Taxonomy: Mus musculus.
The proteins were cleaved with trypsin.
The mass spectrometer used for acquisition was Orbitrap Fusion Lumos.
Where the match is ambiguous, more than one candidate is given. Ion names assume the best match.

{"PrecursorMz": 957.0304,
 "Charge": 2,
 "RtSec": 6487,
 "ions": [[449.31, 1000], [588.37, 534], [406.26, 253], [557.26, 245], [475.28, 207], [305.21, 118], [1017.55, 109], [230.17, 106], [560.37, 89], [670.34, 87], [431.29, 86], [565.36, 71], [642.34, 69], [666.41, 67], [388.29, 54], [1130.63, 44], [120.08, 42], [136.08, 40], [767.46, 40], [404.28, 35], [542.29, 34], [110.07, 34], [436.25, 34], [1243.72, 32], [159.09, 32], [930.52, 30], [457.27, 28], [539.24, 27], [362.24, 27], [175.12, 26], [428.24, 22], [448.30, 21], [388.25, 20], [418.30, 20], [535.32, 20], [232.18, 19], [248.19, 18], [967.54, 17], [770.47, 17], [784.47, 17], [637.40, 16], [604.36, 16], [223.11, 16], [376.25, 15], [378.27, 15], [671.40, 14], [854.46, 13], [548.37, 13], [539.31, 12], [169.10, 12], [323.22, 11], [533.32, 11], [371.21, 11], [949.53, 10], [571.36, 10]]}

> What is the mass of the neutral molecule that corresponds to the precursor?
The value is 1912.046 Da, the product of (m/z − 1.00728) and 2.

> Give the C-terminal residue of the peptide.
Residue: lysine (K).

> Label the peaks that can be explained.
136.08,immonium Y
305.21,intact tag
378.27,a1
406.26,b1
539.24,b2-H2O
557.26,b2
565.36,y2
642.34,a3
666.41,y3
670.34,b3
767.46,y4
930.52,y5
1017.55,y6
1130.63,y7
1243.72,y8

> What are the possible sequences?
(tmtpro)-TC(triox)LLISYTTNK(tmtpro), probability 0.90

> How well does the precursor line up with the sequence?
Computed m/z 957.0309, giving -0.5 ppm error.

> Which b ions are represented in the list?
b1, b2 and b3.